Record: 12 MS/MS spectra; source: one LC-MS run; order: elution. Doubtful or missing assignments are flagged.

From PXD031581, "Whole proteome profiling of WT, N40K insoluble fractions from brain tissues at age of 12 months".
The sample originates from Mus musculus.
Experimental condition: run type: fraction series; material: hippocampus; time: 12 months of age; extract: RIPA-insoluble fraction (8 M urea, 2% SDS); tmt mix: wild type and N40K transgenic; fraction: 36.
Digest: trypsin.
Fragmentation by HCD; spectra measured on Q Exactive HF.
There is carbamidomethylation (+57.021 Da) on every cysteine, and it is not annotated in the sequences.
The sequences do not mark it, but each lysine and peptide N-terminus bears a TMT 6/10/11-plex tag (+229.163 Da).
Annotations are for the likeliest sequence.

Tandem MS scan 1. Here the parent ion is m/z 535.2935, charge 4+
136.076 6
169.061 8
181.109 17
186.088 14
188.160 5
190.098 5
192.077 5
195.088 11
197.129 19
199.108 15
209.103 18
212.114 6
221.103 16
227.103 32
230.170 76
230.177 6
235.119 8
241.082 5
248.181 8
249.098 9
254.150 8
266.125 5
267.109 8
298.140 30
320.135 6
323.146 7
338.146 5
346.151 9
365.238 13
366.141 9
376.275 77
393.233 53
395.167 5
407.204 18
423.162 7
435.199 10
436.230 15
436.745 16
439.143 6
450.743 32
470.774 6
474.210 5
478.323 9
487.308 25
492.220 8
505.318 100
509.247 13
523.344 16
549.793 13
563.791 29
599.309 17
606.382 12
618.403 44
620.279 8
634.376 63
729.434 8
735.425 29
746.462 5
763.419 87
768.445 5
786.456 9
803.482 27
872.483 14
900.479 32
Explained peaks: 376.275 [y1], 505.318 [y2], 618.403 [y3], 746.462 [y4], 803.482 [y5], 470.774 [y6++], 393.233 [b1], 634.376 [b3], 763.419 [b4], 900.479 [b5], 450.743 [b5++], 563.791 [b7++], 599.309 [b8++], 487.308 [y2-H2O], 729.434 [y4-NH3], 786.456 [y5-NH3], 365.238 [a1], 478.323 [a2], 606.382 [a3], 735.425 [a4], 872.483 [a5], 181.109 [int(AH-CO)], 186.088 [int(GQ)], 195.088 [int(HG)], 199.108 [int(PE-CO)], 209.103 [int(AH)], 227.103 [int(PE)], 235.119 [int(HP)], 249.098 [int(EH-H2O)], 266.125 [int(AHG)], 267.109 [int(EH)], 298.140 [int(PEA)], 320.135 [int(EAH-H2O)], 323.146 [int(HGQ)], 338.146 [int(EAH)], 395.167 [int(QEH)], 435.199 [int(HPEA)], 436.230 [int(HGQI)], 492.220 [int(QEHP)], 620.279 [int(PEAHGQ)], 136.076 [Imm-Y], 230.170 [intact tag]
Top hit: YLQEHPEAHGQIEK as its M+1 isotope
Match confidence: very strong

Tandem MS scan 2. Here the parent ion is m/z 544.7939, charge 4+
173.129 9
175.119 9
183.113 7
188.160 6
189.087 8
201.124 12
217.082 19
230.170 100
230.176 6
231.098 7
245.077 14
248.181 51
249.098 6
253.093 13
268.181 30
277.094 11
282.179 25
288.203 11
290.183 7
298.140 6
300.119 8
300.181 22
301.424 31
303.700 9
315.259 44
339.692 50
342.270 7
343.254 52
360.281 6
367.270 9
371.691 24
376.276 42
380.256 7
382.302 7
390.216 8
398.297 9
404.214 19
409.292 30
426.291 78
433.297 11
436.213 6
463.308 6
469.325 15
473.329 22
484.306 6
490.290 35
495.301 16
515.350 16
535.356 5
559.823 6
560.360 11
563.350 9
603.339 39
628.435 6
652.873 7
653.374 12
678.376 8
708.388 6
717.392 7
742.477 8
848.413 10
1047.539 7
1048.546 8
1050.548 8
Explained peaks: 376.276 [y1], 380.256 [y4++], 495.301 [y6++], 559.823 [y7++], 603.339 [y8++], 652.873 [y9++], 717.392 [y10++], 343.254 [b1], 490.290 [b2], 371.691 [b4++], 436.213 [b5++], 515.350 [y2-NH3], 628.435 [y3-NH3], 742.477 [y4-NH3], 708.388 [y10-H2O++], 426.291 [b2-CH4SO], 563.350 [b3-CH4SO], 678.376 [b4-CH4SO], 315.259 [a1], 230.170 [intact tag], 653.374 [y9++ 13C]
Top hit: IM(+15.99)HDEVSETENIRK as its M+1 isotope
Match confidence: very strong

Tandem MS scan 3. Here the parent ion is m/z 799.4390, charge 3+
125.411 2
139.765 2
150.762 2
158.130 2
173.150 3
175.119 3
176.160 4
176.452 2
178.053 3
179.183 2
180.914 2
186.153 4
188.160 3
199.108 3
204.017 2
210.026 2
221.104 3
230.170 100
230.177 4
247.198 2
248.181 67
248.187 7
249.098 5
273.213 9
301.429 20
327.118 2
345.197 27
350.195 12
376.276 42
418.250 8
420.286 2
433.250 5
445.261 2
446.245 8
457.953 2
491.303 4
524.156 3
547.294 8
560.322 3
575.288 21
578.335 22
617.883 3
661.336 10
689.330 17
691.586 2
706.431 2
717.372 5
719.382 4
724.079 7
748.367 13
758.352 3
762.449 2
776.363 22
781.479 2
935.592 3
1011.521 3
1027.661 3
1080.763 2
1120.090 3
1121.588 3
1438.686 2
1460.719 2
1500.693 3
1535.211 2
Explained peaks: 376.276 [y1], 491.303 [y2], 578.335 [y3], 935.592 [y4], 345.197 [b1], 446.245 [b2], 575.288 [b3], 689.330 [b4], 776.363 [b5], 1460.719 [b12], 560.322 [y3-H2O], 758.352 [b5-H2O], 418.250 [a2], 547.294 [a3], 661.336 [a4], 748.367 [a5], 230.170 [intact tag]
Top hit: DTENSPTTSANLKSDK as its M+1 isotope
Match confidence: very strong

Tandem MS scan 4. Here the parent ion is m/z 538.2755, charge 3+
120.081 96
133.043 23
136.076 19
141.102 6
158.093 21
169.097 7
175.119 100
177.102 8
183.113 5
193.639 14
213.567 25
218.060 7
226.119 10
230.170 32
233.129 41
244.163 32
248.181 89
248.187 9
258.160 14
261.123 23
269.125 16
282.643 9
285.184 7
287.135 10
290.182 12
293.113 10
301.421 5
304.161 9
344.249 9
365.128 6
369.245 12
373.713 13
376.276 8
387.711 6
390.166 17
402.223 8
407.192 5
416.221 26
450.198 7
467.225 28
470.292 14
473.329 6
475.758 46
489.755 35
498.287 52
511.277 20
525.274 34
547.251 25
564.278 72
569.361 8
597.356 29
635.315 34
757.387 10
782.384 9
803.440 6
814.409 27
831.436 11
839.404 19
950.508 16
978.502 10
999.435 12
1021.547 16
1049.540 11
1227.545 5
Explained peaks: 175.119 [y1], 304.161 [y2], 467.225 [y3], 564.278 [y4], 282.643 [y4++], 635.315 [y5], 782.384 [y6], 839.404 [y7], 999.435 [y8], 1227.545 [y10], 193.639 [b1++], 258.160 [b2++], 387.711 [b4++], 831.436 [b5], 416.221 [b5++], 978.502 [b6], 489.755 [b6++], 1049.540 [b7], 525.274 [b7++], 158.093 [y1-NH3], 287.135 [y2-NH3], 450.198 [y3-NH3], 547.251 [y4-NH3], 498.287 [b2-NH3], 597.356 [b3-NH3], 757.387 [b4-NH3], 814.409 [b5-NH3], 803.440 [a5], 950.508 [a6], 1021.547 [a7], 141.102 [int(AP-CO)], 169.097 [int(AP)], 218.060 [int(CG)], 233.129 [int(PY-CO)], 261.123 [int(PY)], 293.113 [int(YE)], 365.128 [int(CGF)], 390.166 [int(PYE)], 120.081 [Imm-F], 133.043 [Imm-C(cam)], 136.076 [Imm-Y], 230.170 [intact tag]
Top hit: REVCGFAPYER
Match confidence: very strong

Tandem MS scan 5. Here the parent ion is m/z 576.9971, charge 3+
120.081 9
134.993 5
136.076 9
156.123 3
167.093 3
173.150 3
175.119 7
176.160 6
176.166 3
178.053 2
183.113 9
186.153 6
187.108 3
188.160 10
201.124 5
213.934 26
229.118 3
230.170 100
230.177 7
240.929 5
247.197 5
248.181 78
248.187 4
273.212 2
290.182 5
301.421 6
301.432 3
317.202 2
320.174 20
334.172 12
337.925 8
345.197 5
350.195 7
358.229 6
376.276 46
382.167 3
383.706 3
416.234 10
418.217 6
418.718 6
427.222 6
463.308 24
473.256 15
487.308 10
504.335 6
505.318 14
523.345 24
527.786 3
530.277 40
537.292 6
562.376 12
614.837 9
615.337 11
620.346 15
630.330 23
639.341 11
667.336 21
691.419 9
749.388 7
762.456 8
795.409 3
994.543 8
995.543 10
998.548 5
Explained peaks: 376.276 [y1], 463.308 [y2], 562.376 [y3], 691.419 [y4], 762.456 [y5], 358.229 [b1], 473.256 [b2], 530.277 [b3], 667.336 [b4], 334.172 [b4++], 383.706 [b5++], 427.222 [b6++], 418.217 [b6-H2O++], 639.341 [a4], 230.170 [intact tag], 418.718 [b6-H2O++ 13C]
Top hit: QDGHVSLAEVSK as its M+1 isotope
Match confidence: very strong

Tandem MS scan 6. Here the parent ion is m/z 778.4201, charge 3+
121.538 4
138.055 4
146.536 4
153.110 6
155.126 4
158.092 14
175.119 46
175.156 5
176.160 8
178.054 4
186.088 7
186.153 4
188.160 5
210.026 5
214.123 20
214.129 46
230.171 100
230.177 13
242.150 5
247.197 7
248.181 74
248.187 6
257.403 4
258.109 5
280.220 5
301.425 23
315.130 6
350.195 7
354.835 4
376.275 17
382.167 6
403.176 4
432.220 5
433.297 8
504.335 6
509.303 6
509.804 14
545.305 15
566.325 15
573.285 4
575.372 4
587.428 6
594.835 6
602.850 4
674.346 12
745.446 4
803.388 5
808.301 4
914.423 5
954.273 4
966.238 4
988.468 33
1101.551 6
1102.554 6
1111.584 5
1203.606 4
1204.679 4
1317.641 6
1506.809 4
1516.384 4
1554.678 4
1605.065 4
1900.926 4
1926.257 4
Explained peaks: 175.119 [y1], 432.220 [y3], 545.305 [y4], 674.346 [y5], 803.388 [y6], 988.468 [y8], 1101.551 [y9], 587.428 [b1], 509.303 [b5++], 566.325 [b6++], 158.092 [y1-NH3], 914.423 [y7-NH3], 315.130 [int(GQE)], 230.171 [intact tag], 1102.554 [y9 13C]
Top hit: KLSDDNTIGQEEIQQ(+0.98)R
Match confidence: moderate
Next best: KLSDDNTIGQEEIQ(+0.98)QR, very weak
Same sequence; the site is what is uncertain.

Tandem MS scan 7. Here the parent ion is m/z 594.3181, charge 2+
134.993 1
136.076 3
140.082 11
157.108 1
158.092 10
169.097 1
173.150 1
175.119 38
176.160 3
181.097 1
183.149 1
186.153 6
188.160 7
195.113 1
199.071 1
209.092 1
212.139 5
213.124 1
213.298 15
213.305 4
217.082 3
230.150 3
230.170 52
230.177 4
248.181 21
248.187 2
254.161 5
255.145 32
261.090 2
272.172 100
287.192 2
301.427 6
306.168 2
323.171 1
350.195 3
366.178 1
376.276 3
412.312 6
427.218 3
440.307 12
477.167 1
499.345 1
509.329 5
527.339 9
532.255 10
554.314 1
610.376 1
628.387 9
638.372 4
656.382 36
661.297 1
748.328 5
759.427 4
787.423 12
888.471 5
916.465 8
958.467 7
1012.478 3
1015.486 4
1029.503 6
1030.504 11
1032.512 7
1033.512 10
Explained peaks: 175.119 [y1], 272.172 [y2], 532.255 [y4], 661.297 [y5], 748.328 [y6], 440.307 [b2], 527.339 [b3], 656.382 [b4], 787.423 [b5], 916.465 [b6], 157.108 [y1-H2O], 158.092 [y1-NH3], 254.161 [y2-H2O], 255.145 [y2-NH3], 509.329 [b3-H2O], 638.372 [b4-H2O], 412.312 [a2], 499.345 [a3], 628.387 [a4], 759.427 [a5], 888.471 [a6], 199.071 [int(SE-H2O)], 217.082 [int(SE)], 261.090 [int(EM)], 477.167 [int(SEME)], 230.170 [intact tag]
Top hit: PLSEMEPR
Match confidence: very strong

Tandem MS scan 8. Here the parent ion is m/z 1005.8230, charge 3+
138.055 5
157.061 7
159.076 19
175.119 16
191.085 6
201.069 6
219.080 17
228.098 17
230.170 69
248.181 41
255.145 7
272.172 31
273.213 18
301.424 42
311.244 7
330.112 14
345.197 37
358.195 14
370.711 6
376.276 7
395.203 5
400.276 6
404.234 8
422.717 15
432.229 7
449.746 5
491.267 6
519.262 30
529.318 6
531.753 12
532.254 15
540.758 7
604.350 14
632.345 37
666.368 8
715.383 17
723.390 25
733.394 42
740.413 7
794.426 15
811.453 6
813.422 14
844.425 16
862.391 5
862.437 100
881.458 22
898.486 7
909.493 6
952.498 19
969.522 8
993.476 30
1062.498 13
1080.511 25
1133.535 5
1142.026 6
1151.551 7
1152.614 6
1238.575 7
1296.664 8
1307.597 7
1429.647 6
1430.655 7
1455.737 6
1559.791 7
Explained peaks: 175.119 [y1], 272.172 [y2], 740.413 [y7], 370.711 [y7++], 811.453 [y8], 898.486 [y9], 449.746 [y9++], 969.522 [y10], 345.197 [b1], 432.229 [b2], 519.262 [b3], 632.345 [b4], 733.394 [b5], 862.437 [b6], 993.476 [b7], 1080.511 [b8], 1151.551 [b9], 1238.575 [b10], 255.145 [y2-NH3], 666.368 [y6-NH3], 723.390 [y7-NH3], 794.426 [y8-NH3], 881.458 [y9-NH3], 952.498 [y10-NH3], 1152.614 [y12-NH3], 1296.664 [y14-NH3], 715.383 [b5-H2O], 844.425 [b6-H2O], 1062.498 [b8-H2O], 1133.535 [b9-H2O], 1307.597 [b11-H2O], 404.234 [a2], 491.267 [a3], 604.350 [a4], 159.076 [int(SA)], 191.085 [int(MS-CO)], 201.069 [int(MS-H2O)], 219.080 [int(MS)], 230.170 [intact tag]
Top hit: DSSLTEMSASSMSSAGSTVASAGPSARPR as its M+1 isotope
Match confidence: very strong

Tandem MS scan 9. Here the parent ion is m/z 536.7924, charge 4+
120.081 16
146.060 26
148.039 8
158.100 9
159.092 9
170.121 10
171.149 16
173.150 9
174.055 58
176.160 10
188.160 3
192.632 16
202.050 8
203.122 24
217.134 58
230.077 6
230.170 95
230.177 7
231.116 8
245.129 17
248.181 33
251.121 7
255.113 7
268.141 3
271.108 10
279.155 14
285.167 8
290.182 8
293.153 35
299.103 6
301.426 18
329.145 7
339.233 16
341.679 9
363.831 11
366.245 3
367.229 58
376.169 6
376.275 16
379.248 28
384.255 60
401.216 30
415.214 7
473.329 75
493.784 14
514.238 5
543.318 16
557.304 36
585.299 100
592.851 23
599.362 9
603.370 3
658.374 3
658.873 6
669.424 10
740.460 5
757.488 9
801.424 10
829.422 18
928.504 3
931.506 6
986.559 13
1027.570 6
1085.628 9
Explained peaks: 376.275 [y1], 473.329 [y2], 757.488 [y5], 379.248 [y5++], 986.559 [y7], 493.784 [y7++], 1085.628 [y8], 543.318 [y8++], 592.851 [y9++], 658.374 [y10++], 367.229 [b1], 585.299 [b2], 293.153 [b2++], 341.679 [b3++], 829.422 [b4], 415.214 [b4++], 669.424 [y4-NH3], 740.460 [y5-NH3], 339.233 [a1], 557.304 [a2], 801.424 [a4], 203.122 [int(MV-CO)], 217.134 [int(PF-CO)], 230.077 [int(ND)], 231.116 [int(MV)], 245.129 [int(PF)], 285.167 [int(AGR)], 329.145 [int(VND)], 376.169 [int(PFM)], 120.081 [Imm-F], 159.092 [Imm-W], 230.170 [intact tag]
Top hit: HW(+31.99)PFMVVNDAGRPK
Match confidence: strong

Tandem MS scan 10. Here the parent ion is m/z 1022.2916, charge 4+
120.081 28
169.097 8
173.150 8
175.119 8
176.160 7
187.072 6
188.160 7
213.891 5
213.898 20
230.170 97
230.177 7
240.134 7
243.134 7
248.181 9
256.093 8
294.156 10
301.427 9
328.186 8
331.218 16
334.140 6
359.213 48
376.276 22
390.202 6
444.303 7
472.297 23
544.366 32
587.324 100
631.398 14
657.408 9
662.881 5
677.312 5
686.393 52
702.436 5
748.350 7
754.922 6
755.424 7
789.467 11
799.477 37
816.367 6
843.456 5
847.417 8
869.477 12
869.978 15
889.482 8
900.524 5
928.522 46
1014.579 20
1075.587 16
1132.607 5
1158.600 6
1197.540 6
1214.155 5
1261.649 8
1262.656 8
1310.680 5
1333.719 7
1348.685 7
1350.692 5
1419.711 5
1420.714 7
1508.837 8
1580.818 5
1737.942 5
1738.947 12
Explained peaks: 376.276 [y1], 544.366 [y3], 631.398 [y4], 702.436 [y5], 789.467 [y6], 1014.579 [y8], 662.881 [y11++], 1508.837 [y13], 754.922 [y13++], 1737.942 [y16], 869.477 [y16++], 359.213 [b1], 472.297 [b2], 587.324 [b3], 686.393 [b4], 799.477 [b5], 928.522 [b6], 1075.587 [b7], 1132.607 [b8], 1261.649 [b9], 1348.685 [b10], 1419.711 [b11], 1420.714 [b24-NH3++], 331.218 [a1], 444.303 [a2], 900.524 [a6], 169.097 [int(AP)], 187.072 [int(GE)], 240.134 [int(APA)], 243.134 [int(LE)], 328.186 [int(IDV)], 334.140 [int(EFG)], 390.202 [int(LEF)], 120.081 [Imm-F], 230.170 [intact tag], 755.424 [y13++ 13C], 869.978 [y16++ 13C], 1262.656 [b9 13C], 1738.947 [y16 13C]
Top hit: EIDVLEFGESAPAASKEN(+0.98)SAAPSPGRPQSASPAK as its M+2 isotope
Match confidence: moderate
Next best: EIDVLEFGESAPAASKENSAAPSPGRPQSASPAK as its M+3 isotope, very weak
Either deamidation, or the instrument picked a heavier isotope.

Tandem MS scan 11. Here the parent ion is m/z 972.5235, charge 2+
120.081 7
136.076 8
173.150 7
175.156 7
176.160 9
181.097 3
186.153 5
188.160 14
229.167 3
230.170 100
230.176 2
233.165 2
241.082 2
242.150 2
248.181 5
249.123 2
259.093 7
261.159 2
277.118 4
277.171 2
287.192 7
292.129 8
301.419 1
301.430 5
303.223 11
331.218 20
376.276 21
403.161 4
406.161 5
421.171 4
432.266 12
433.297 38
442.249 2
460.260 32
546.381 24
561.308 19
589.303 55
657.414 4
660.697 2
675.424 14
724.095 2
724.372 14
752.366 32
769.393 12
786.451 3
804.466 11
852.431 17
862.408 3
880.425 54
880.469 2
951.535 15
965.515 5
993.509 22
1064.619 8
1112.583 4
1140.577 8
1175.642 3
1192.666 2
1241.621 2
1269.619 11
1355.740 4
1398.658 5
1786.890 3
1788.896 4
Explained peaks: 376.276 [y1], 433.297 [y2], 546.381 [y3], 675.424 [y4], 804.466 [y5], 951.535 [y6], 1064.619 [y7], 1355.740 [y9], 331.218 [b1], 460.260 [b2], 589.303 [b3], 752.366 [b4], 880.425 [b5], 993.509 [b6], 1140.577 [b7], 1269.619 [b8], 1398.658 [b9], 657.414 [y4-H2O], 786.451 [y5-H2O], 1175.642 [y8-NH3], 442.249 [b2-H2O], 862.408 [b5-H2O], 303.223 [a1], 432.266 [a2], 561.308 [a3], 724.372 [a4], 852.431 [a5], 965.515 [a6], 1112.583 [a7], 1241.621 [a8], 233.165 [int(LF-CO)], 241.082 [int(EE-H2O)], 242.150 [int(QL)], 249.123 [int(FE-CO)], 259.093 [int(EE)], 261.159 [int(LF)], 277.118 [int(FE)], 292.129 [int(YQ)], 403.161 [int(EYQ-H2O)], 406.161 [int(FEE)], 421.171 [int(EYQ)], 120.081 [Imm-F], 136.076 [Imm-Y], 230.170 [intact tag]
Top hit: TEEYQLFEELGK
Match confidence: very strong

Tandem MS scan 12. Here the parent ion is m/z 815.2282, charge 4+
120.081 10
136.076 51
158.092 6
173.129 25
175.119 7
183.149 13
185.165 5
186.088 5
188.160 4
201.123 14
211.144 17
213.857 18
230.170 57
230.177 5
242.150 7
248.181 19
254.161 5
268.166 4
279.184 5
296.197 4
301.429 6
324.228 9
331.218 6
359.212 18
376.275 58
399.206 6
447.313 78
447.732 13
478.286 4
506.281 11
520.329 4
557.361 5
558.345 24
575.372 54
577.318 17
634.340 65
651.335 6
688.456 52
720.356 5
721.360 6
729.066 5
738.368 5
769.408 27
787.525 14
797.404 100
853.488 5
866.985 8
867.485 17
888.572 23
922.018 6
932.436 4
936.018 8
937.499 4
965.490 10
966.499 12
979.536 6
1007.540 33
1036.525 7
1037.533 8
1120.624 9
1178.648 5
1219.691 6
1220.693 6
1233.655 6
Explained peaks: 376.275 [y1], 447.313 [y2], 575.372 [y3], 688.456 [y4], 787.525 [y5], 888.572 [y6], 359.212 [b1], 506.281 [b2], 577.318 [b3], 634.340 [b4], 797.404 [b5], 1007.540 [b7], 1120.624 [b8], 1219.691 [b9], 866.985 [b13++], 557.361 [y3-H2O], 558.345 [y3-NH3], 331.218 [a1], 478.286 [a2], 769.408 [a5], 158.092 [int(NA-CO)], 173.129 [int(SL-CO)], 183.149 [int(PL-CO)], 186.088 [int(NA)], 201.123 [int(SL)], 211.144 [int(PL)], 242.150 [int(LQ)], 254.161 [int(PR)], 324.228 [int(PLL)], 651.335 [int(PRPYH)], 738.368 [int(PRPYHS)], 120.081 [Imm-F], 136.076 [Imm-Y], 230.170 [intact tag], 867.485 [b13++ 13C], 1220.693 [b9 13C]
Top hit: EFAGYPLLVPRPYHSLNAITVLQAK as its M+2 isotope
Match confidence: strong